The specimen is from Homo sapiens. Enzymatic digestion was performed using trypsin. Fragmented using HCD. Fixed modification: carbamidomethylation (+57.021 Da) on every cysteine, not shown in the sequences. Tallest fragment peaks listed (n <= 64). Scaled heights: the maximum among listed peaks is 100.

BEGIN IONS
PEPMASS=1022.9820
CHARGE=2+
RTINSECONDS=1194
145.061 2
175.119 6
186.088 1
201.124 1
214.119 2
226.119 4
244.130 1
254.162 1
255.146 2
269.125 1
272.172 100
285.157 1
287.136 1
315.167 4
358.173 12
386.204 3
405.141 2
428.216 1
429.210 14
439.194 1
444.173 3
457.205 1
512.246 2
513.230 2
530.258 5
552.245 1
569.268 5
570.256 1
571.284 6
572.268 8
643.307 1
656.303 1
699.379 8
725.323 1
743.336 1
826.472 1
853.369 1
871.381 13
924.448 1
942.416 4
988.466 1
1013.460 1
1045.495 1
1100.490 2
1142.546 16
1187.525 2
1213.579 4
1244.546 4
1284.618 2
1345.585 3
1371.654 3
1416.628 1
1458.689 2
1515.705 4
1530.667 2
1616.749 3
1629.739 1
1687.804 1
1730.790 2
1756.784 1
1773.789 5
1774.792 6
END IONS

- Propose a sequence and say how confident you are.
  (+43.01)-TVNATGSSAAPGSSDKPSDPR, probability 0.99

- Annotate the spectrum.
  145.061 (b1), 175.119 (y1), 186.088 (internal NA), 214.119 (internal VN), 226.119 (b2-H2O), 244.130 (b2), 254.162 (y2-H2O), 255.146 (y2-NH3), 269.125 (internal NAT-H2O), 272.172 (y2), 285.157 (internal VNA), 287.136 (internal NAT), 358.173 (b3), 386.204 (internal VNAT), 428.216 (internal SDKP), 429.210 (b4), 444.173 (internal PGSSD), 457.205 (y4-NH3), 512.246 (b5-H2O), 513.230 (b5-NH3), 530.258 (b5), 569.268 (b6-H2O), 570.256 (b6-NH3), 571.284 (y5), 572.268 (internal PGSSDK), 656.303 (b7-H2O), 699.379 (y6), 743.336 (b8-H2O), 988.466 (y9), 1045.495 (y10), 1142.546 (y11), 1213.579 (y12), 1284.618 (y13), 1371.654 (y14), 1458.689 (y15), 1515.705 (y16), 1616.749 (y17), 1687.804 (y18), 1773.789 (b19), 1774.792 (b19 13C)

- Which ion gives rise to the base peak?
  m/z 272.172 represents y2, namely the last 2 residues (PR), charge 1+.

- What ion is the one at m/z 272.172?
  At m/z 272.172 the ion is y2, which denotes the last 2 residues (PR), charge 1+.

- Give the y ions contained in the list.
  y1, y2, y5, y6, y9, y10, y11, y12, y13, y14, y15, y16, y17 and y18.

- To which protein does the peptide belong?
  Zinc finger CCCH domain-containing protein 4 (ZC3H4, Q9UPT8), residues 1052 to 1072.